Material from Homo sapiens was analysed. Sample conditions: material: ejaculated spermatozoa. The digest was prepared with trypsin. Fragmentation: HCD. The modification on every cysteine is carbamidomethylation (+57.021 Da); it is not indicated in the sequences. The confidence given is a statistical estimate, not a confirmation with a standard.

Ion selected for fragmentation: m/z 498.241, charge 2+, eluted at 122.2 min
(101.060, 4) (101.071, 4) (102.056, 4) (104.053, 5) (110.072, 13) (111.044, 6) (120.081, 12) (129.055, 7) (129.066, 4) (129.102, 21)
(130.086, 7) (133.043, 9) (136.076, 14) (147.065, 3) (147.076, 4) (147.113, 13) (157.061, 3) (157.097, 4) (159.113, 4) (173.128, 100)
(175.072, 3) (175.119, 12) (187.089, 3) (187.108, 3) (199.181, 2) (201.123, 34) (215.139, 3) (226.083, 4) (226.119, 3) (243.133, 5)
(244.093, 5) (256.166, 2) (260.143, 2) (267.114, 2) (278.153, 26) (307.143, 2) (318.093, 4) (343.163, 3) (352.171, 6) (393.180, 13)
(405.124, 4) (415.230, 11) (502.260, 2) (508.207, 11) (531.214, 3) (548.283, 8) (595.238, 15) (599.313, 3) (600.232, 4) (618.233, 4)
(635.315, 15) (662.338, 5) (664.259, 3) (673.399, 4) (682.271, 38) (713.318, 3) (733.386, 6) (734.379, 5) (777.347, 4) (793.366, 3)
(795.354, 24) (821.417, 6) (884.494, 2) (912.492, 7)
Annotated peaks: 147.113 y(1)+ +K, 278.153 y(2)+ +M, 393.180 y(3)+ +D, 508.207 y(4)+ +N[+0.9840], 595.238 y(5)+ +S, 682.271 y(6)+ +S, 795.354 y(7)+ +I, 201.123 b(2)+ +SL, 129.102 y(1)-H2O+, 130.086 y(1)-NH3+, 260.143 y(2)-H2O+, 664.259 y(6)-H2O+, 777.347 y(7)-H2O+, 173.128 a(2)+, 147.076 internal-SS-CO, 157.061 internal-SS-H2O, 175.072 internal-SS, 318.093 internal-SN[+0.9840]D, 405.124 internal-SSN[+0.9840]D, 104.053 M immonium
Peptide: SLISSN[+0.9840]DMK, firm
Modified residues: deamidation on N6; Chemical formula: C40H70N10O17S; Intensity explained: 59%; Cleavages seen: 7 of 8; Source protein: Calicin (CCIN, Q13939); Residues: 55-63; Taxon: Homo sapiens; Observed mass: 994.467 Da